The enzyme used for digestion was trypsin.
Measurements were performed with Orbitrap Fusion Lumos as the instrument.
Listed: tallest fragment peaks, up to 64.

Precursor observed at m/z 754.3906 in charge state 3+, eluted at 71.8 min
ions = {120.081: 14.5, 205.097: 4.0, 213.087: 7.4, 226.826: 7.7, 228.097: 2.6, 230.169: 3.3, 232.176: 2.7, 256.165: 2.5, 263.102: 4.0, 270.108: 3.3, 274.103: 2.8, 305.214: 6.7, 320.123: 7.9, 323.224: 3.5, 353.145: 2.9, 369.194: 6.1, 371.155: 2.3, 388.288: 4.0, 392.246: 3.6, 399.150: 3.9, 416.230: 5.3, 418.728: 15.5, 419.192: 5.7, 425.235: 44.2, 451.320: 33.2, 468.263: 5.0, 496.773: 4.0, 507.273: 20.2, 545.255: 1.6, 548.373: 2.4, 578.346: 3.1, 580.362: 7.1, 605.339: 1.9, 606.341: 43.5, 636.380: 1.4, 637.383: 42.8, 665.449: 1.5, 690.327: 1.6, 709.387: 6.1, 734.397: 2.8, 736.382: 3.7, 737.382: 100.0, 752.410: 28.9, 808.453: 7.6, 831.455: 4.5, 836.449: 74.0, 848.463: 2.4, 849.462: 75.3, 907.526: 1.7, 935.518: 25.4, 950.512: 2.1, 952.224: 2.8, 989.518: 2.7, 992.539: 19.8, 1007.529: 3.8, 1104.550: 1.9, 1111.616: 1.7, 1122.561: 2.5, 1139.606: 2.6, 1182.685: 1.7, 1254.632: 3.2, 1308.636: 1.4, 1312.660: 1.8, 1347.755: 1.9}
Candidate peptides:
  [TMTpro]-SDVMVVGFDGTPDGEK[TMTpro], firm, 99%
PTMs: a TMTpro tag on the N-terminus and a TMTpro tag on K16 | Error: -1.9 ppm | Share of listed intensity explained: 89% | Cleavages seen: 15 of 15 | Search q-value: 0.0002 | Neutral mass: 2260.150 Da
Explained peaks: 451.320: y1, 580.362: y2, 637.383: y3, 752.410: y4, 849.462: y5, 425.235: y5(2+), 950.512: y6, 1007.529: y7, 1122.561: y8, 392.246: b1, 507.273: b2, 606.341: b3, 737.382: b4, 836.449: b5, 935.518: b6, 992.539: b7, 1139.606: b8, 1254.632: b9, 734.397: y4-H2O, 831.455: y5-H2O, 416.230: y5-H2O(2+), 989.518: y7-H2O, 1104.550: y8-H2O, 1308.636: y10-H2O, 578.346: a3, 709.387: a4, 808.453: a5, 907.526: a6, 1111.616: a8, 205.097: internal GF, 213.087: internal PD, 256.165: internal VVG, 263.102: internal FD, 270.108: internal PDG, 274.103: internal DGT, 320.123: internal GFD, 371.155: internal DGTP, 399.150: internal PDGE, 419.192: internal VGFD, 120.081: immonium F, 305.214: cleaved tag